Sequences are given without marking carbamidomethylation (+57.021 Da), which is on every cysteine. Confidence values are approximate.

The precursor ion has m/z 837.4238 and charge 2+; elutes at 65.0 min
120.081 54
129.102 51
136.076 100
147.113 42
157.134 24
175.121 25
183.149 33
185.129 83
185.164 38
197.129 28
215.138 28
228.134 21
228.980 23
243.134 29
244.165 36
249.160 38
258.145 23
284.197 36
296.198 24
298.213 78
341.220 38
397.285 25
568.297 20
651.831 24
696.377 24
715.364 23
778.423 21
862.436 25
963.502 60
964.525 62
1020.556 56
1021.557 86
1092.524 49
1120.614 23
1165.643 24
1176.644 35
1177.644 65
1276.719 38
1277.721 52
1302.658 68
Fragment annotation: 1302.658: y12, 120.081: imm. F, 1092.524: y10, 862.436: y8, 175.121: y1, 651.831: y12++, 258.145: b3, 715.364: y7, 568.297: y6
Peptide: SGLNPIETFFHAAGGR [90%]
PTMs: none
Elemental formula: C75H112N22O22
Precursor error: +0.5 ppm
Explained intensity: 19%
Cleavages seen: 7 of 15
Stretches of unproven order: S1-L3, P5-I6, E7-T8, H11-G15

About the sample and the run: The sample: organism: Metallosphaera javensis and Candidatus Micrarchaeota ARM-1; material: whole cells; treatment: co-culture with symbiont ARM-1. The protease here was trypsin. The measurements used Orbitrap Exploris 480 as the mass spectrometer and HCD for fragmentation.